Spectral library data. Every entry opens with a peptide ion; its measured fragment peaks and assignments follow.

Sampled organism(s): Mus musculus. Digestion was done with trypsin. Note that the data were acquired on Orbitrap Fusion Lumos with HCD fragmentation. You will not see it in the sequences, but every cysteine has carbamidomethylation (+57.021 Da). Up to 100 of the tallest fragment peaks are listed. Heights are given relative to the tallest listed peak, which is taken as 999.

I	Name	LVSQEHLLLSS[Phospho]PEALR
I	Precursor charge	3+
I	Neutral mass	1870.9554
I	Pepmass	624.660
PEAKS
167.081, 27
175.119, 113 <y1>
178.241, 20
185.165, 999 <a2>
199.180, 22 <LL-CO internal>
213.160, 242 <b2>
215.139, 28
216.098, 71 <SQ internal>
223.156, 30 <HL-CO internal>
227.175, 21 <LL internal>
249.098, 31 <EH-H2O internal>
251.151, 61 <HL internal>
267.109, 70 <EH internal>
288.203, 60 <y2>
293.172, 130 <y5++>
296.124, 19
327.683, 63 <y6-H3PO4++>
345.139, 34 <SQE internal>
359.241, 148 <y3>
362.191, 67
364.235, 27 <HLL internal>
371.199, 103 <y7-H3PO4++>
380.194, 57 <EHL internal>
390.224, 23
404.222, 20 <b7++>
446.767, 41
451.754, 19 <b8-H2O++>
454.204, 85
475.268, 19
477.318, 25 <HLLL internal>
482.200, 249 <SQEH internal>
488.282, 78 <y4>
493.276, 34 <EHLL internal>
515.284, 20
526.273, 37
536.247, 21
567.289, 143
568.300, 41
577.274, 26
581.272, 52
585.336, 629 <y5>
595.284, 389
600.349, 51
654.357, 114 <y6-H3PO4>
658.342, 70 <y11++>
666.353, 34 <a6>
676.342, 39 <b6-H2O>
680.372, 54
682.354, 22
690.358, 36
691.344, 24
694.352, 128 <b6>
708.367, 345
711.380, 56
720.388, 22
723.378, 529
728.905, 19
734.407, 20
741.388, 295 <y7-H3PO4>
752.340, 38 <y6>
759.401, 31
763.411, 21
763.908, 25
772.414, 445
778.390, 47
779.431, 38
781.421, 102 <y14-H3PO4++>
789.425, 25 <b7-H2O>
790.425, 76
793.456, 26
803.442, 29
804.414, 23
807.435, 201 <b7>
821.447, 252
824.461, 31
830.408, 293 <y14++>
836.460, 205
839.365, 139 <y7>
854.472, 180 <y8-H3PO4>
872.475, 35
879.939, 61 <y15++>
890.480, 24
902.506, 23 <b8-H2O>
908.493, 20
920.519, 175 <b8>
937.540, 29
949.543, 184
952.447, 130 <y8>
959.493, 76
967.555, 247 <y9-H3PO4>
969.546, 20
977.507, 42
985.565, 35
1033.602, 43 <b9>
1062.628, 92
1065.529, 160 <y9>
1080.637, 144 <y10-H3PO4>
1178.613, 78 <y10>
1217.695, 38 <y11-H3PO4>
1315.655, 24
//
Estimated confidence: high

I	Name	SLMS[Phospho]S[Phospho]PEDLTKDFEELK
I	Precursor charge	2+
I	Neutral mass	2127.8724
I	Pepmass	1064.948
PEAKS
169.133, 331
173.128, 708 <a2>
178.236, 262
185.165, 163
197.128, 218
199.107, 100
199.144, 114
201.123, 695 <b2>
211.143, 161
211.708, 94
212.104, 98
213.084, 96
213.158, 148
215.139, 189
225.122, 122
226.118, 155
227.102, 274
227.176, 96
235.109, 125
240.096, 98
240.134, 97
241.081, 116
242.151, 107
243.135, 105
244.093, 119
258.144, 115
259.092, 116
260.196, 428 <y2>
270.091, 260
277.118, 108
283.728, 101
296.123, 148
339.205, 115
341.145, 133
342.132, 148 <PED internal>
344.153, 117
371.229, 220 <y3-H2O>
389.239, 150 <y3>
406.161, 111 <FEE internal>
466.300, 116
470.211, 159
480.169, 180
518.281, 245 <y4>
532.219, 126
598.290, 122
615.326, 188
619.329, 134
649.281, 136
665.350, 435 <y5>
668.308, 126
694.313, 166
732.365, 249 <y12++>
750.331, 136
762.360, 121 <y6-H2O>
766.877, 172 <y13-H3PO4++>
767.380, 273 <y13-H3PO4++ isotope>
780.379, 240 <y6>
792.876, 304
793.376, 487
801.386, 276
803.377, 161
815.394, 161
815.887, 260
867.414, 199
908.466, 323 <y7>
916.891, 148
935.468, 135
966.968, 409
967.469, 999
973.202, 119
973.455, 146
1009.516, 405 <y8>
1016.459, 333
1026.481, 150
1122.586, 291
1123.614, 147
1204.542, 147
1220.639, 142
1237.611, 275
1366.670, 149 <y11>
1463.724, 450 <y12>
1585.727, 282
//
Estimated confidence: fairly high

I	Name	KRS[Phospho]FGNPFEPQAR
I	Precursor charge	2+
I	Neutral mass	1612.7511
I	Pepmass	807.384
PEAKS
136.075, 20
147.113, 10
175.119, 69 <y1>
178.233, 15
183.148, 12
185.103, 20
211.144, 10
226.118, 26 <PQ internal>
244.164, 11
250.166, 21
265.118, 24
268.176, 30 <b2-NH3>
285.203, 42 <b2>
297.154, 14 <PQA internal>
337.149, 11
354.224, 32 <b3-H3PO4>
454.242, 37 <y4-NH3>
471.268, 170 <y4>
501.299, 14 <b4-H3PO4>
599.284, 11 <PFEPQ internal>
600.307, 13 <y5>
672.355, 28 <b6-H3PO4>
686.336, 13
690.367, 10
691.372, 28
694.343, 27 <y12-H3PO4++>
699.347, 20
703.358, 15
708.344, 149
709.375, 19
710.358, 11
728.379, 11
740.878, 17
741.372, 20
741.865, 11
744.398, 11
744.900, 13
748.335, 11
749.389, 51
749.883, 99
758.394, 999 <precursor-H3PO4++>
763.401, 18
767.399, 303
770.337, 26 <b6>
798.377, 18 <precursor-H2O++>
798.876, 36 <precursor-NH3++>
820.411, 10
826.417, 12 <y7-H2O>
844.429, 87 <y7>
940.454, 12 <y8-H2O>
945.402, 10
958.466, 22 <y8>
1015.488, 32 <y9>
1016.504, 13
1017.532, 13
1028.492, 18
1045.518, 77 <b9-H3PO4>
1063.528, 35
1143.500, 32 <b9>
1162.561, 60 <y10>
1231.582, 89 <y11-H3PO4>
1249.592, 25
//
Estimated confidence: high

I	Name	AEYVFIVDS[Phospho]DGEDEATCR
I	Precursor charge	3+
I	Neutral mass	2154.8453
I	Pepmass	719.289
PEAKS
157.096, 53
160.358, 55
167.081, 115
169.096, 90
169.132, 65
173.091, 329 <a2>
173.128, 91
175.118, 333 <y1>
178.228, 123
178.245, 118
185.056, 95
185.091, 80
185.165, 80 <IV-CO internal>
187.071, 64 <GE internal>
199.107, 122
201.086, 341 <b2>
211.144, 112
213.085, 56
213.160, 58 <IV internal>
219.149, 64 <VF-CO internal>
226.118, 100
227.065, 74 <ED-H2O internal>
227.102, 176
228.102, 66
233.164, 221 <FI-CO internal>
235.143, 211 <YV-CO internal>
240.135, 71
243.133, 76
245.077, 151 <ED internal>
245.129, 72
247.144, 109 <VF internal>
261.160, 167 <FI internal>
263.139, 252 <YV internal>
264.136, 63
272.173, 58
288.199, 58
300.082, 165
300.627, 62
315.371, 71
328.112, 64
335.148, 202 <y2>
337.700, 62
357.105, 89
358.195, 211
364.149, 561 <b3>
371.168, 77
399.150, 105
410.208, 195 <YVF internal>
435.224, 105 <a4>
436.198, 524 <y3>
447.221, 68
452.954, 76
456.521, 61
458.149, 64
463.219, 240 <b4>
468.135, 86
469.248, 76
470.757, 158
486.147, 238
497.242, 69
507.233, 801 <y4>
508.244, 121
511.217, 118
523.288, 94 <YVFI internal>
528.267, 71
567.214, 100
582.283, 140
583.160, 83
585.211, 135
601.177, 91
609.720, 71
610.287, 175 <b5>
618.268, 166 <y5-H2O>
618.724, 200 <y11-H3PO4++>
622.868, 99
636.276, 587 <y5>
668.258, 242 <y12-H3PO4++>
669.830, 423
675.353, 78
700.235, 94
716.300, 81
723.369, 103 <b6>
751.303, 999 <y6>
767.384, 86
806.364, 89
820.372, 79
880.338, 96 <y7>
937.371, 463 <y8>
953.426, 105
989.545, 80
1009.482, 79
1060.571, 106
1080.467, 95
1121.410, 122 <y10-H3PO4>
1218.444, 93
1236.442, 623 <y11-H3PO4>
1317.484, 88
1335.507, 336 <y12-H3PO4>
1439.927, 79
1448.601, 95 <y13-H3PO4>
//
Estimated confidence: high